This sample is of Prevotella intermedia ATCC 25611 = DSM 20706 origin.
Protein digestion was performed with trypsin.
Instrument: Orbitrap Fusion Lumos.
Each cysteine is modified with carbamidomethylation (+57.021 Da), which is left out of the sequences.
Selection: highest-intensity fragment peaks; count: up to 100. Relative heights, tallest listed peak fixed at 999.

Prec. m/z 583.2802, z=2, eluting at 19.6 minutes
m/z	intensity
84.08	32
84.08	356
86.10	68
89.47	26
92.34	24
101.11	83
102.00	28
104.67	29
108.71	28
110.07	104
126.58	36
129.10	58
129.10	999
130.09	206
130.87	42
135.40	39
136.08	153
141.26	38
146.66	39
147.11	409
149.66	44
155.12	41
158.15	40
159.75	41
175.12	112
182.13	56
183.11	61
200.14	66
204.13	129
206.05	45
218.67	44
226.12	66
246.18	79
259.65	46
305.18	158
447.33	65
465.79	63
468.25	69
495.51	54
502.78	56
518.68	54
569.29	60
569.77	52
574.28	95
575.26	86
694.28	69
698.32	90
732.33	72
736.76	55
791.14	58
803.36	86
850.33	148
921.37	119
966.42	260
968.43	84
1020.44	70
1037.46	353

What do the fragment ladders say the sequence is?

From precursor m/z 583.2802 and charge 2+, the neutral mass comes to 1164.546 Da.

Start at 19.018 (water plus a proton) and follow the y series from the C-terminus:
y1 147.11: +128.09 = K
y2 204.13: +57.02 = G
y3 305.18: +101.05 = T
y4 468.25: +163.07 = Y
y5 569.29: +101.04 = T
y6 732.33: +163.04 = M(+31.99)
y7 803.36: +71.03 = A
y8 966.42: +163.06 = Y
y9 1037.46: +71.04 = A
Last y ion to MH+: 128.09 = K

Reading the b ions from the N-terminus, with a proton (1.007) as the start:
b2 200.14: +199.13 = a gap (could be A + K, in either order)
b 698.32: +498.18 = an unread stretch

We match the spectrum to KAYAM[Dioxidation]TYTGK, calculated mass 1164.549 Da.

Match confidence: very likely, 90%
What each peak is: imm(K-NH3) at 84.08; a1 at 101.11; y1-H2O at 129.10; y1-NH3 at 130.09; imm(Y) at 136.08; y1 at 147.11; b2-H2O at 182.13; b2-NH3 at 183.11; b2 at 200.14; y2 at 204.13; y3 at 305.18; y4 at 468.25; y5 at 569.29; precursor-H2O^2+ at 574.28; b6 at 698.32; y6 at 732.33; y7 at 803.36; y8 at 966.42; y9-NH3 at 1020.44; y9 at 1037.46